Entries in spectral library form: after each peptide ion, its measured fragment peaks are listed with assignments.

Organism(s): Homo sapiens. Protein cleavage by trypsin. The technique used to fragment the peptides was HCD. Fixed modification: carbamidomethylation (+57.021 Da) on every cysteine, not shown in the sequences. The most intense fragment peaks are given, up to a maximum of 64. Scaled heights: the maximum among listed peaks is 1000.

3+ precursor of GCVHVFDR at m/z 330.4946
101.072 = 442
110.072 = 943 (immonium H)
115.088 = 60
120.082 = 381 (immonium F)
129.067 = 67
129.103 = 313
130.087 = 78
133.128 = 114
136.077 = 328
137.117 = 228
143.119 = 139
147.114 = 92
151.139 = 80
155.128 = 84
156.012 = 74
157.135 = 59
166.062 = 309
171.114 = 164
173.130 = 134
174.993 = 116
175.120 = 588 (y_1+)
176.991 = 91
183.151 = 70
185.129 = 60
187.145 = 238
190.066 = 82 (a_2+)
201.034 = 128
209.142 = 299 (internal-VH-CO)
211.146 = 60
218.061 = 102 (b_2+)
220.109 = 190
226.120 = 122
232.113 = 201
237.136 = 523 (internal-VH)
245.172 = 189
259.148 = 64
264.224 = 100
280.148 = 71
283.143 = 123
290.148 = 189 (y_2+)
302.194 = 65
305.811 = 78
311.702 = 97
336.207 = 56 (internal-VHV)
337.177 = 907 (y_5++)
339.205 = 66
349.235 = 153
364.216 = 83
368.234 = 63
380.139 = 116
386.711 = 199 (y_6++)
396.227 = 62
397.167 = 75 (internal-CVH)
437.218 = 759 (y_3+)
448.238 = 195
458.212 = 59 (y_7-NH3++)
458.712 = 73
466.725 = 62 (y_7++)
489.337 = 327
536.287 = 1000 (y_4+)
546.360 = 794
548.359 = 61
673.346 = 252 (y_5+)
682.368 = 83
Chance of being right: 0.99

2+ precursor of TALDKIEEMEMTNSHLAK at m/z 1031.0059
110.072 = 291 (immonium H)
129.102 = 869 (y_1-H2O+)
145.098 = 272 (a_2+)
147.114 = 130 (y_1+)
173.092 = 698 (b_2+)
178.053 = 490
210.026 = 324
218.151 = 130 (y_2+)
226.119 = 250
241.155 = 77
244.129 = 613 (internal-DK)
251.152 = 103 (internal-HL)
286.176 = 219 (b_3+)
331.234 = 289 (y_3+)
339.204 = 135
357.213 = 255 (internal-LDK)
401.203 = 591 (b_4+)
468.292 = 181 (y_4+)
511.288 = 49 (b_5-H2O+)
529.297 = 384 (b_5+)
555.324 = 196 (y_5+)
614.389 = 82 (a_6+)
615.301 = 74
624.377 = 298 (b_6-H2O+)
642.384 = 881 (b_6+)
669.370 = 209 (y_6+)
770.416 = 225 (y_7+)
771.425 = 470 (b_7+)
812.420 = 138
812.928 = 163
830.903 = 390 (y_14++)
852.398 = 87
856.915 = 358
865.895 = 222 (b_15++)
866.385 = 225
888.420 = 221 (y_15++)
900.467 = 248 (b_8+)
901.457 = 421 (y_8+)
908.436 = 108
922.436 = 257 (b_16++)
922.936 = 349 (b_16++ isotope)
944.961 = 253 (y_16++)
957.952 = 297 (b_17++)
966.962 = 50
1008.987 = 99
1013.498 = 120 (b_9-H2O+)
1013.983 = 90
1015.448 = 48
1022.002 = 427 (p-H2O++)
1160.550 = 170 (b_10+)
1161.536 = 532 (y_10+)
1163.590 = 108
1202.485 = 91
1224.666 = 250
1272.566 = 48 (y_11-H2O+)
1273.536 = 118
1290.582 = 392 (y_11+)
1291.585 = 395 (b_11+)
1401.617 = 163 (y_12-H2O+)
1402.602 = 108 (y_12-NH3+)
1419.625 = 1000 (y_12+)
1515.663 = 89
1532.715 = 662 (y_13+)
1775.823 = 47 (y_15+)
Chance of being right: 0.99

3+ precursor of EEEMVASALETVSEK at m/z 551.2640
102.056 = 515 (a_1+)
104.054 = 163 (immonium M)
110.072 = 165
116.071 = 165
120.081 = 876
129.103 = 418 (y_1-H2O+)
130.087 = 223 (y_1-NH3+)
131.082 = 154 (internal-AS-CO)
136.076 = 477
141.066 = 184 (internal-AS-H2O)
143.082 = 153
143.118 = 185
147.113 = 488 (y_1+)
157.134 = 256 (internal-AL-CO)
159.077 = 687 (internal-AS)
159.092 = 195
161.093 = 124
173.129 = 697 (internal-TV-CO)
175.119 = 324
185.129 = 166 (internal-AL)
185.165 = 188
187.072 = 321
189.089 = 158
201.088 = 175
201.124 = 441 (internal-TV)
212.103 = 137
213.088 = 263
215.140 = 224 (internal-LE-CO)
229.118 = 237
234.146 = 147
241.082 = 427 (b_2-H2O+)
243.135 = 205 (internal-LE)
246.157 = 435
258.146 = 149 (y_2-H2O+)
259.093 = 173 (b_2+)
261.092 = 175 (internal-EM)
276.156 = 158 (y_2+)
278.154 = 115
300.157 = 126
322.915 = 117
363.188 = 697 (y_3+)
370.125 = 480 (b_3-H2O+)
388.134 = 240 (b_3+)
425.166 = 189
462.259 = 257 (y_4+)
474.873 = 166
490.234 = 220
492.883 = 773
501.167 = 281 (b_4-H2O+)
519.178 = 160 (b_4+)
533.886 = 413
563.305 = 750 (y_5+)
575.318 = 116
600.232 = 190 (b_5-H2O+)
618.242 = 159 (b_5+)
674.339 = 322 (y_6-H2O+)
682.342 = 207
692.348 = 1000 (y_6+)
758.301 = 155 (b_7-H2O+)
805.433 = 477 (y_7+)
876.462 = 130 (y_8+)
913.474 = 146
935.465 = 122
963.505 = 169 (y_9+)
Chance of being right: 0.99